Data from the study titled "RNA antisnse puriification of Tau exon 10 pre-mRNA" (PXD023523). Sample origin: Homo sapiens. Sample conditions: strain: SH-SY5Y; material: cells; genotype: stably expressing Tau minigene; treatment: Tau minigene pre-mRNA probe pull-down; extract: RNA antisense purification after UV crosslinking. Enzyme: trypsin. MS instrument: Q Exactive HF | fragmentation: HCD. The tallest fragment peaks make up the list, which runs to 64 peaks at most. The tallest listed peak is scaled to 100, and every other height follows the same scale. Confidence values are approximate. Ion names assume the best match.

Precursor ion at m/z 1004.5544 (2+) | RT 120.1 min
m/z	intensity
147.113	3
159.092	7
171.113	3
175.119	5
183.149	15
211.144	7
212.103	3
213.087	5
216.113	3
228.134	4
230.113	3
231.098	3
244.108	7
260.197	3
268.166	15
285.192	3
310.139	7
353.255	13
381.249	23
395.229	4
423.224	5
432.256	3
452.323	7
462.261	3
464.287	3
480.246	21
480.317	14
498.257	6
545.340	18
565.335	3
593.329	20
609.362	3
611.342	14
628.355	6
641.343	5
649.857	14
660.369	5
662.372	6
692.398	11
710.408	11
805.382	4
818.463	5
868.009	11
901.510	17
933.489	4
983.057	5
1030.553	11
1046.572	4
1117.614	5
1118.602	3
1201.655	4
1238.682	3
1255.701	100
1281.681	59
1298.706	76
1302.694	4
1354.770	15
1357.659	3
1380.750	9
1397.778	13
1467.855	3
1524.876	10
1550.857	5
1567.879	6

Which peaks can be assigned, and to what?
y1 +R: 175.119
y4 +SGL: 432.256
y5 +L: 545.340
y6 +D: 660.369
y9 +GAL: 901.510
y10 +E: 1030.553
y11 +K(+43.01): 1201.655
y12 +P: 1298.706
y12²⁺: 649.857
y13 +V: 1397.778
y15 +GL: 1567.879
b2 +ET: 231.098
b5 +PIG: 498.257
b6 +L: 611.342
b7 +V: 710.408
y12-NH3: 1281.681
y12-NH3²⁺: 641.343
y13-NH3: 1380.750
y15-NH3: 1550.857
b2-H2O: 213.087
b3-H2O: 310.139
b4-H2O: 423.224
b5-H2O: 480.246
b6-H2O: 593.329
b7-H2O: 692.398
int(IG): 171.113
int(PI-CO): 183.149
int(PI): 211.144
int(PIG): 268.166
int(PIGL): 381.249
int(PIGLV): 480.317

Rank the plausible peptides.
ETPIGLVPK(+43.01)EGALDLSGLR - 0.90

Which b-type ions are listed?
b2, b5, b6 and b7.